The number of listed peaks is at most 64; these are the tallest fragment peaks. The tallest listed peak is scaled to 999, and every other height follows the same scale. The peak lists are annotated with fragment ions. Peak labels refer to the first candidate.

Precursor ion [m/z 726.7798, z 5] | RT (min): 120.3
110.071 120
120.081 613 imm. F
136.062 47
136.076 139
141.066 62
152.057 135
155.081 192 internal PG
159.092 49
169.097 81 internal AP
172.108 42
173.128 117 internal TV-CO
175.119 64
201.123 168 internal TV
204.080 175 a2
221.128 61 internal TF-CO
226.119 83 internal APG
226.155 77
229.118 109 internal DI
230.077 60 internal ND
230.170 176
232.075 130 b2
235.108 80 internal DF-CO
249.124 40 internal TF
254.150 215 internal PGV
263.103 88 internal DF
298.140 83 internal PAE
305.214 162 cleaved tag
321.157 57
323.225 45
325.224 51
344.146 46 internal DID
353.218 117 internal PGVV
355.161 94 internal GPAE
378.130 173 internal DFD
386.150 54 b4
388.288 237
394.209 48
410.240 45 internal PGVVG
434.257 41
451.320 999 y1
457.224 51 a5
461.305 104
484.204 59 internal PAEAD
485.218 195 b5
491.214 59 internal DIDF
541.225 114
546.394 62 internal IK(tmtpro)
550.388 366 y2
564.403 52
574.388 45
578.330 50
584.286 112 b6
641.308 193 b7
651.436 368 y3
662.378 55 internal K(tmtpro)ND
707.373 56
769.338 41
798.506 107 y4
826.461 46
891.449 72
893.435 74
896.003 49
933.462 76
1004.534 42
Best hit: C(cam)APGVVGPAEADIDFDIIK(tmtpro)NDNDTFTVK(tmtpro) - good
Chemical formula: C148[13C]14H255N35[15N]4O52S; Theoretical neutral mass: 3628.8580 Da; Error: +1.3 ppm; Intensity explained: 72%; Precursor neutral mass: 3628.863 Da; Order taken from the database: C1-A2, P3-G4, P8-T24

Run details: The sample analysed here came from Homo sapiens. The proteins were cleaved with trypsin. Fragmentation was carried out by HCD, with Orbitrap Exploris 480 as the instrument.